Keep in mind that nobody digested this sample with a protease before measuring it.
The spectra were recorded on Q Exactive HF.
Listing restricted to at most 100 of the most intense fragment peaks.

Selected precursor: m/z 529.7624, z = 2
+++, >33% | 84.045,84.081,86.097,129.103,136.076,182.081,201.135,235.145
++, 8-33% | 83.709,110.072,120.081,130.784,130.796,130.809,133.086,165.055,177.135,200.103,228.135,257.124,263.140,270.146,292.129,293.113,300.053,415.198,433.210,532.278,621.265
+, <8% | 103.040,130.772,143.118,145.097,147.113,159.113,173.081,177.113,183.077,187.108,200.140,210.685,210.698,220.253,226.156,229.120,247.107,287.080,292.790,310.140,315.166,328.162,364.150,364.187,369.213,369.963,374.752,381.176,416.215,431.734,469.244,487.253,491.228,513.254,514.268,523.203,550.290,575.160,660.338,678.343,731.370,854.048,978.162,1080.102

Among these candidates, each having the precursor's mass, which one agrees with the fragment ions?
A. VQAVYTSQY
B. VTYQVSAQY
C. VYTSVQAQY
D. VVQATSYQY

VYTSVQAQY, candidate C. Matched b and y ions by option: 3 for A, 5 for B, 7 for C and 2 for D.

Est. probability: 99%
Labelled peaks: 84.045 [immonium Q-NH3] | 136.076 [immonium Y] | 182.081 [y1] | 235.145 [a2] | 263.140 [b2] | 292.129 [y2-H2O] | 293.113 [y2-NH3] | 310.140 [y2] | 315.166 [internal SVQ] | 328.162 [internal QAQ] | 364.150 [y3-NH3] | 364.187 [b3] | 381.176 [y3] | 416.215 [internal TSVQ] | 433.210 [b4-H2O] | 491.228 [y4-H2O] | 532.278 [b5-H2O] | 550.290 [b5] | 660.338 [b6-H2O] | 678.343 [b6] | 731.370 [b7-H2O]